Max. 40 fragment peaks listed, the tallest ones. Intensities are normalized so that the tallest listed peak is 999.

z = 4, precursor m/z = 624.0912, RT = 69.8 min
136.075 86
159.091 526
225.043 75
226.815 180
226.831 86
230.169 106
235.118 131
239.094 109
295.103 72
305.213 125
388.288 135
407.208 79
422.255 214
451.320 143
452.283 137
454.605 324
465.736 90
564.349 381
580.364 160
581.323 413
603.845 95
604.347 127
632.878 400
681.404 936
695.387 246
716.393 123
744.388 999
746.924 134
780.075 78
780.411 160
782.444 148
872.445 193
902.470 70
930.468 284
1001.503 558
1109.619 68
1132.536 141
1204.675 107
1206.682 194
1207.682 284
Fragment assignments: [(451.320, "y1 +K(tmtpro)"), (580.364, "y2 +E"), (695.387, "y3 +D"), (564.349, "y4^2+ +K(tmtpro)"), (632.878, "y5^2+ +H"), (422.255, "y5^3+"), (681.404, "y6^2+ +P"), (454.605, "y6^3+"), (746.924, "y7^2+ +M"), (782.444, "y8^2+ +A"), (452.283, "b1 +(tmtpro)-F"), (581.323, "b2 +E"), (744.388, "b3 +Y"), (930.468, "b4 +W"), (1001.503, "b5 +A"), (1132.536, "b6 +M"), (716.393, "a3"), (902.470, "a4"), (235.118, "internal PH"), (136.075, "imm Y"), (159.091, "imm W"), (305.213, "cleaved tag")]
Suggested sequence: (tmtpro)-FEYWAMPHK(tmtpro)DEK(tmtpro)
Conf.: 0.99
Modified residues: a TMTpro tag on the N-terminus, a TMTpro tag on K9 and a TMTpro tag on K12
Molecular formula: C98[13C]21H176N20[15N]6O29S
Monoisotopic mass: 2492.3344 Da
Share of listed intensity explained: 75%
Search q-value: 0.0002

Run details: The protein sample was treated with trypsin for digestion. Instrument: Orbitrap Fusion Lumos.